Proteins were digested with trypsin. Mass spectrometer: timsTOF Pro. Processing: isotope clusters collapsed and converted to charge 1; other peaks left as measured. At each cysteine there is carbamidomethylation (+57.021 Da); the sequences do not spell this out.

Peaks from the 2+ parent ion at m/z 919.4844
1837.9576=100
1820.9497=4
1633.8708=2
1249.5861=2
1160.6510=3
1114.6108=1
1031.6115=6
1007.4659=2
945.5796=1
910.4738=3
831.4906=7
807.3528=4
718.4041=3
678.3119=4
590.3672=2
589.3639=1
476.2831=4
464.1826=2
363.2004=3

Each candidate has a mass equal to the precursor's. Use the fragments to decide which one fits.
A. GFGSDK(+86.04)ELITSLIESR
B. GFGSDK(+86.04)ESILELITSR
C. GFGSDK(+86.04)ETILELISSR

(B)

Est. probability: 0.90
Matched peaks: y(3) at 363.2004, y(4) at 476.2831, y(5) at 589.3639, y(6) at 718.4041, y(7) at 831.4906, y(9) at 1031.6115, y(10) at 1160.6510, y(14) at 1633.8708, b(5) at 464.1826, b(6) at 678.3119, b(7) at 807.3528, b(9) at 1007.4659, b(11) at 1249.5861, prec-H2O^2+ at 910.4738, prec at 1837.9576